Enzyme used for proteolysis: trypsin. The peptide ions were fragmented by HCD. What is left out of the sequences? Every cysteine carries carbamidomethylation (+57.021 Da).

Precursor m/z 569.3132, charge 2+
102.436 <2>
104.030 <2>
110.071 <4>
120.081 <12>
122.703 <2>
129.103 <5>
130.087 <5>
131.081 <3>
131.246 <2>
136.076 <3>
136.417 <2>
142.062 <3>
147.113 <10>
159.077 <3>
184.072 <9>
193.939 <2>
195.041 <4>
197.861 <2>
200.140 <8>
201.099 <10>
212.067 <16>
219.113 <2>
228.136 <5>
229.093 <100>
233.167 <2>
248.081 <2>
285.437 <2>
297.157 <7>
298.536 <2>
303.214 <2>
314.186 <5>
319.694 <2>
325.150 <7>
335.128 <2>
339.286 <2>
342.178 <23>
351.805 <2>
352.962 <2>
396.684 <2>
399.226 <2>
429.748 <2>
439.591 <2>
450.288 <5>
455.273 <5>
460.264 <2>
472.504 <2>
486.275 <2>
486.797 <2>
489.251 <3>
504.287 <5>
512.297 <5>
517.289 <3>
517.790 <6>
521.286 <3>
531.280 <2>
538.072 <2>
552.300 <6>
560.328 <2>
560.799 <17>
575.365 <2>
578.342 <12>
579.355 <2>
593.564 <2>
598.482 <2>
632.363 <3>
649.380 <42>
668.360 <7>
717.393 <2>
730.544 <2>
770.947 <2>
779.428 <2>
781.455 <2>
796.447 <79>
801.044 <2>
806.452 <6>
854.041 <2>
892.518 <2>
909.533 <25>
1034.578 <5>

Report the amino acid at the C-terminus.
Lysine (K)

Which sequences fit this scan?
NNIFAQFRK (secure)

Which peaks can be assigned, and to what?
* 229.09 = b2
* 796.45 = y6
* 649.38 = y5
* 909.53 = y7
* 342.18 = b3
* 560.80 = prec-NH3++
* 212.07 = b2-NH3
* 120.08 = Imm-F
* 578.34 = y4
* 147.11 = y1
* 201.10 = a2
* 200.14 = int NI-CO
* 325.15 = b3-NH3
* 129.10 = y1-H2O
* 450.29 = y3
* 130.09 = y1-NH3
* 512.30 = y8++
* 455.27 = y7++
* 228.14 = int NI
* 314.19 = a3
* 489.25 = b4
* 779.43 = y6-NH3
* 560.33 = y4-H2O
* 219.11 = int FA
* 303.21 = y2

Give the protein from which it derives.
Exocyst complex component 6 (EXOC6, Q8TAG9), residues 769 to 777.

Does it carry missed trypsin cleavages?
Cleavage did not occur after R8; the total is 1.